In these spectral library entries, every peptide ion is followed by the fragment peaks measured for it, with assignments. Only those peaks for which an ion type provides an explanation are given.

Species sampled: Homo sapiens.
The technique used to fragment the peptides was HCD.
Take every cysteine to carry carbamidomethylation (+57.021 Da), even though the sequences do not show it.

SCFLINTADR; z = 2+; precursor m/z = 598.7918
120.082 29 Imm-F
158.093 4 y1-17
175.120 37 y1
199.182 5 int LI-28
216.099 3 int NT
227.176 2 int LI
228.135 3 int IN
230.060 23 b2-18
233.166 12 int FL-28
248.071 4 b2
261.161 7 int FL
273.120 4 y2-17
290.147 4 y2
367.145 11 a3
377.130 4 b3-18
395.141 4 b3
444.221 3 y4-18
462.231 17 y4
480.230 7 a4
490.214 7 b4-18
508.225 4 b4
558.266 8 y5-18
559.250 19 y5-17
576.276 67 y5
671.351 5 y6-18
672.335 12 y6-17
689.361 100 y6
785.421 4 y7-17
802.446 39 y7
949.511 8 y8
Assignment confidence: secure, 99%